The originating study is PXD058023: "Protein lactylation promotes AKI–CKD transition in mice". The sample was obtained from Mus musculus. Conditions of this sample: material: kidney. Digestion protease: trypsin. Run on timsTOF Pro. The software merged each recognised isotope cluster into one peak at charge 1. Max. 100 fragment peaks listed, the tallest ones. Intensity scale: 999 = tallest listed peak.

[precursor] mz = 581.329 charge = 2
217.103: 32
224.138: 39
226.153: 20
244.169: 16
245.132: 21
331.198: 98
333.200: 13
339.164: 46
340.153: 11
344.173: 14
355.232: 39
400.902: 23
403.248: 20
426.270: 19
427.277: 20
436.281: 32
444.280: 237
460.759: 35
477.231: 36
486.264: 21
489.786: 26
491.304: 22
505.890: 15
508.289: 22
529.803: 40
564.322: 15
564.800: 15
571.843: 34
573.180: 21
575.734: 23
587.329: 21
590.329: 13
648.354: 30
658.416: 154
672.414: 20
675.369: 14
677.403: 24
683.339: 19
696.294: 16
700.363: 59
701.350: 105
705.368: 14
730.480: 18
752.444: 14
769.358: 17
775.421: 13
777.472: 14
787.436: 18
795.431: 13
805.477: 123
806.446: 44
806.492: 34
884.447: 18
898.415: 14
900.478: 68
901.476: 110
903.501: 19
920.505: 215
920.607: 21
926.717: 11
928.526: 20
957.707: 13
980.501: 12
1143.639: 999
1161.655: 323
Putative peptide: QLDFK(hib)LSPK (prob. 0.90)
Modified residues: hydroxyisobutyrylation on K5
Chemical formula: C54H88N12O16
Matched intensity: 48%
Cleavages seen: 6 of 8
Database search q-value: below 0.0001
Organism: Mus musculus
Neutral mass: 1160.643 Da
Order not fixed by the main ion series: Q1-L2, P8-K9
Peak assignments: [(224.138, "b(2)-H2O"), (226.153, "y(2)-H2O"), (244.169, "y(2)"), (331.198, "y(3)"), (339.164, "b(3)-H2O"), (340.153, "b(3)-NH3"), (403.248, "y(6)++"), (426.270, "y(4)-H2O"), (444.280, "y(4)"), (460.759, "y(7)++"), (477.231, "internal-DFK(hib)"), (508.289, "y(8)-H2O++"), (658.416, "y(5)"), (700.363, "b(5)-H2O"), (701.350, "b(5)-NH3"), (805.477, "y(6)"), (900.478, "b(7)-H2O"), (901.476, "b(7)-NH3"), (920.505, "y(7)"), (1161.655, "precursor")]